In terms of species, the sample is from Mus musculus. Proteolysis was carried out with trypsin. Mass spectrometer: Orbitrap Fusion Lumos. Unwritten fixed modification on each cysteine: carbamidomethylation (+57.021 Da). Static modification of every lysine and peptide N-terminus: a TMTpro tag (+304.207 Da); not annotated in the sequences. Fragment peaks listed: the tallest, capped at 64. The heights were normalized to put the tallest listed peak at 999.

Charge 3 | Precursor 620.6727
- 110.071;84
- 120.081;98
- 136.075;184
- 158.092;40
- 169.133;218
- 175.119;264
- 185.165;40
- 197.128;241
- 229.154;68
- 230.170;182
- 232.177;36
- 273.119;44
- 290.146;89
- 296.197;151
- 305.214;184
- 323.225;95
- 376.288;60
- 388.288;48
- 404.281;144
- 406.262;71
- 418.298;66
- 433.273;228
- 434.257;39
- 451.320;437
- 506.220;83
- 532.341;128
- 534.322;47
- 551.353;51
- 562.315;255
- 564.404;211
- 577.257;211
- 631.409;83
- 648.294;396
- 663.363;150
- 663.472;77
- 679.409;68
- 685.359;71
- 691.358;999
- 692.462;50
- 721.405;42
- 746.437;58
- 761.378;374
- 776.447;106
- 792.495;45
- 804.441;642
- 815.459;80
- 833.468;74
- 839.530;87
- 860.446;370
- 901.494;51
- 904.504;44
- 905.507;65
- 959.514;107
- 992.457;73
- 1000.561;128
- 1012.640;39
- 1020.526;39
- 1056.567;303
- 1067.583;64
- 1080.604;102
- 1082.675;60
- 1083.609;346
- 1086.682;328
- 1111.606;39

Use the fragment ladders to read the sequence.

Neutral mass 1858.996 Da (precursor m/z 620.6727, 3+).

The y-ion series, read from the C-terminus, with a start of 19.018 (water plus a proton):
y1 175.119: +156.101 = R
y2 290.146: +115.027 = D
y4 506.220: +216.074 = a gap that could be D + T, or E + S
y5 577.257: +71.037 = A
y6 648.294: +71.037 = A
y7 761.378: +113.084 = L/I
y8 860.446: +99.068 = V
y9 959.514: +99.068 = V
y10 1056.567: +97.053 = P
Mass difference, last y ion to MH+: 803.44 = a stretch that the mass alone does not identify

b series, read from the N-terminus, starting from a proton (1.007):
b1 433.273: +432.266 = Q with the terminal +304.21
b2 562.315: +129.042 = E
b3 691.358: +129.043 = E
b4 804.441: +113.083 = L/I
b5 901.494: +97.053 = P
b6 1000.561: +99.067 = V

These steps get as far as QEELPVVLAA[216.074]DR, leaving the gaps open. Read L as L or I.

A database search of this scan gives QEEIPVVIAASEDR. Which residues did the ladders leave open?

SE weighs 216.075, for the gap of 216.074.
Calculated mass 1858.996 Da; observed 1858.996 Da.

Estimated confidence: 0.99
Marked peaks:
* 691.36 = b3+
* 804.44 = b4+
* 648.29 = y6+
* 761.38 = y7+
* 860.45 = y8+
* 1056.57 = y10+
* 175.12 = y1+
* 562.32 = b2+
* 197.13 = internal-PV
* 433.27 = b1+
* 169.13 = internal-PV-CO
* 577.26 = y5+
* 305.21 = cleaved tag
* 296.20 = internal-PVV
* 663.36 = a3+
* 1000.56 = b6+
* 959.51 = y9+
* 776.45 = a4+
* 290.15 = y2+
* 506.22 = y4+
* 551.35 = internal-PVVIAA
* 901.49 = b5+
* 534.32 = a2+
* 273.12 = y2-NH3+
* 158.09 = y1-NH3+